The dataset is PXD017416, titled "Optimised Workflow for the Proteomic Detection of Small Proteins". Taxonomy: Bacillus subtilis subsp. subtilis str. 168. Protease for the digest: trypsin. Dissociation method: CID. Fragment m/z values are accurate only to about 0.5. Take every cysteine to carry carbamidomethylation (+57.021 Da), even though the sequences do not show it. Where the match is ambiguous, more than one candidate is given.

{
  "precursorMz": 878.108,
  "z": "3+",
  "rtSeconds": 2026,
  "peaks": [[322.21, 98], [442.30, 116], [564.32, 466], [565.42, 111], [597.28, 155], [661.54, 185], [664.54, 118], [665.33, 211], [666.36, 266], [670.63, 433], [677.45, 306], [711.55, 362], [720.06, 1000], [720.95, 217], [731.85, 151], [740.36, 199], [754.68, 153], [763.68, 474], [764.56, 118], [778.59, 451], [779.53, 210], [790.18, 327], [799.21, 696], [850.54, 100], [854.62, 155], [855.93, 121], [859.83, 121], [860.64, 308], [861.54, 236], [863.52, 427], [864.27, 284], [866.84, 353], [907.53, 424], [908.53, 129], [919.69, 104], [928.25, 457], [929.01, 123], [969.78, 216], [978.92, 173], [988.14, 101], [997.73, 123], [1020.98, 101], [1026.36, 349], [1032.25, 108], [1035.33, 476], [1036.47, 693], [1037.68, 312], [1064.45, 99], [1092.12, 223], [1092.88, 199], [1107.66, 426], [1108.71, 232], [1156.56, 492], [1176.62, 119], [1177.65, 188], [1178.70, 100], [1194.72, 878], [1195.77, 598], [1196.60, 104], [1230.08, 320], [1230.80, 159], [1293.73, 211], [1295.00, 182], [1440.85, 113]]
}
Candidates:
1. AEQLKHATGGAQFVSAEETLNQFR 99%
PTMs: none
Formula: C114H178N34O38
Explained intensity: 70%
Bonds covered: 14 of 23
Order not fixed by the main ion series: A1-L4, H6-A11, E18-T19
Fragment ions: 322.21 y2 | 442.30 b4 | 564.32 y4 | 565.42 y4 M+1 | 597.28 b12(2+) | 661.54 b13-H2O(2+) | 670.63 b13(2+) | 677.45 y5 | 720.06 b14(2+) | 754.68 b15-H2O(2+) | 763.68 b15(2+) | 778.59 y6 or b7 | 790.18 b16-H2O(2+) | 799.21 b16(2+) | 854.62 b17-H2O(2+) or y23(3+) | 863.52 b17(2+) | 907.53 y7 | 908.53 y7 M+1 | 928.25 y17(2+) or b18(2+) | 969.78 b19-H2O(2+) | 978.92 b19(2+) | 1032.25 y19(2+) | 1035.33 b20(2+) | 1036.47 y8 | 1064.45 b11 | 1092.12 b21(2+) | 1107.66 y9 | 1108.71 y9 M+1 | 1156.56 b22(2+) | 1176.62 y10-H2O | 1177.65 y10-NH3 | 1178.70 y10-NH3 M+1 | 1194.72 y10 | 1195.77 y10 M+1 | 1230.08 b23(2+) | 1293.73 y11 | 1440.85 y12